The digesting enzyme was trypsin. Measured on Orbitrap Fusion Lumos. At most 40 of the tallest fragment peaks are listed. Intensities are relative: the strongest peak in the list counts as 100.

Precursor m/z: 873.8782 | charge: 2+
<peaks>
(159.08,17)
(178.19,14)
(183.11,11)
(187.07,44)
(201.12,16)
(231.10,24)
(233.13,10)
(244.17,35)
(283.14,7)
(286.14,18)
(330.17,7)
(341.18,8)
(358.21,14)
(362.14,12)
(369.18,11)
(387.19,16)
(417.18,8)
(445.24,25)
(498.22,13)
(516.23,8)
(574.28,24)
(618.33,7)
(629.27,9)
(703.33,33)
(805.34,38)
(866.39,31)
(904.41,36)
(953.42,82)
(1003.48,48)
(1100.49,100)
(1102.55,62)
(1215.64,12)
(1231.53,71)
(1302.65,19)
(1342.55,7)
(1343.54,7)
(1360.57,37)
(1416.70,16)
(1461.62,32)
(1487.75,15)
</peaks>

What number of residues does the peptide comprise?
Number of residues: 15.

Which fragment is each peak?
a2	159.08
internal VT-H2O	183.11
b2	187.07
internal VT	201.12
internal TE	231.10
y2	244.17
b3	286.14
internal EVT	330.17
y3-NH3	341.18
y3	358.21
internal TEM	362.14
b4-H2O	369.18
b4	387.19
y4	445.24
b5-H2O	498.22
b5	516.23
y5	574.28
y6	703.33
y7	866.39
y8	953.42
y9	1100.49
y10	1231.53
y11-H2O	1342.55
y11-NH3	1343.54
y11	1360.57
y12	1461.62

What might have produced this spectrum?
GEVTEMFSYEESNPK - 99%
Likely also present: YPANSIVVVGGC(+57.02)PVC(+57.02)R [z=2] - y7 805.34, y8 904.41, y9 1003.48, y10 1102.55, y11 1215.64, y14 1487.75